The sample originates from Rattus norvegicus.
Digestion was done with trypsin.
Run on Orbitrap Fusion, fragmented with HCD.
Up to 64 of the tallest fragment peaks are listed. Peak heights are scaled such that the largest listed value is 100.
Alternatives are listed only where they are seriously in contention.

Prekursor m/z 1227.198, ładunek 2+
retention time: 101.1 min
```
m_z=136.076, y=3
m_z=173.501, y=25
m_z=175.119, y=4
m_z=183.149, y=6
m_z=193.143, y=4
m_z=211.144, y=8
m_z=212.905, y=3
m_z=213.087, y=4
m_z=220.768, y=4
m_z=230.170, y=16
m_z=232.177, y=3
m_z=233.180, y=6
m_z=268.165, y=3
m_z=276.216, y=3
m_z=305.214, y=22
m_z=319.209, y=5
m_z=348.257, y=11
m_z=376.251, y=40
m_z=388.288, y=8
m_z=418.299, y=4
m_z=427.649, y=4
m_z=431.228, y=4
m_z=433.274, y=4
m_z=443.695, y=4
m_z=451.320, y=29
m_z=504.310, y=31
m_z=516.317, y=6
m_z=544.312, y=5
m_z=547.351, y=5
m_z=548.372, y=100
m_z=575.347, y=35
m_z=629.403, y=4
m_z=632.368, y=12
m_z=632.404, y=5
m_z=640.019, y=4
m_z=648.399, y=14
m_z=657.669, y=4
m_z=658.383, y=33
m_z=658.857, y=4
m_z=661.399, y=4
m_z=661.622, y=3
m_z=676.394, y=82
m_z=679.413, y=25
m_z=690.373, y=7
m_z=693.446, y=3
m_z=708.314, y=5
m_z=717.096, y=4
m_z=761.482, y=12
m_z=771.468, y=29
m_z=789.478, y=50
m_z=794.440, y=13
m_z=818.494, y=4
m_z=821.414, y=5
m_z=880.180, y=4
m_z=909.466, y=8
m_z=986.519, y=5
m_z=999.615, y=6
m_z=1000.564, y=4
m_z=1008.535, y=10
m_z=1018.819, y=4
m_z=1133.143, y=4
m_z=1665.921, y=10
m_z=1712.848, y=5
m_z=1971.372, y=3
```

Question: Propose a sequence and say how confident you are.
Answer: [TMTpro]-AQATIPLLGYIVDDMPK[TMTpro]
Probability: 99%

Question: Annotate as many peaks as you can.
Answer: 136.076 imm(Y) | 183.149 int. IP-CO | 211.144 int. IP | 305.214 tag ion | 348.257 a1 | 376.251 b1 | 451.320 y1 | 504.310 b2 | 544.312 int. PLLGY | 547.351 a3 | 548.372 y2 | 575.347 b3 | 648.399 a4 | 658.383 b4-H2O | 661.399 y3-H2O | 676.394 b4 | 679.413 y3 | 761.482 a5 | 771.468 b5-H2O | 789.478 b5 | 794.440 y4 | 909.466 y5 | 999.615 b7 | 1008.535 y6

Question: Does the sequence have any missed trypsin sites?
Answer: Missed cleavages: none.

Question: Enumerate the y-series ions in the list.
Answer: y1, y2, y3, y4, y5 and y6.